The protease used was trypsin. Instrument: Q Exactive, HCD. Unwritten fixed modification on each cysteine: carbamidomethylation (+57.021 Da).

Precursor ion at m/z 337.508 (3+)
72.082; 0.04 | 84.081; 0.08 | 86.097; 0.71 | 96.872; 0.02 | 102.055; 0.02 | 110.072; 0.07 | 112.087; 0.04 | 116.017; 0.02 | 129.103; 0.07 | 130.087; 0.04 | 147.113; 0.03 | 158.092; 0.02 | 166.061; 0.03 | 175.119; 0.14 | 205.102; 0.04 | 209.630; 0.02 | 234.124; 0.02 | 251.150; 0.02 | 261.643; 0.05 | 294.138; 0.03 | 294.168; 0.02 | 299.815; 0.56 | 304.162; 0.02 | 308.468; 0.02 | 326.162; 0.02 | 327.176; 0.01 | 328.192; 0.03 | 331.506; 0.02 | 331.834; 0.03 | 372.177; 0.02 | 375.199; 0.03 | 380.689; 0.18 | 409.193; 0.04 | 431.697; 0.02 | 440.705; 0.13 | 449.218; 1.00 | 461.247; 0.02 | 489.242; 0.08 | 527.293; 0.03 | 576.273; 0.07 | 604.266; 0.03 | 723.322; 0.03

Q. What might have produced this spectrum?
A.
  IHRDNAER [probable]

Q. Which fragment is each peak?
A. y1 at 175.119; y2 at 304.162; y3 at 375.199; y4 at 489.242; y5 at 604.266; y6(2+) at 380.689; y7(2+) at 449.218; y7(3+) at 299.815; b2 at 251.150; b4(2+) at 261.643; y1-17 at 158.092; y6-17(2+) at 372.177; y7-17(2+) at 440.705; precursor-18(3+) at 331.506; precursor-17(3+) at 331.834; internal HR at 294.168; internal HRD at 409.193; immonium L/I at 86.097; immonium E at 102.055; immonium H at 110.072; immonium R-17 at 112.087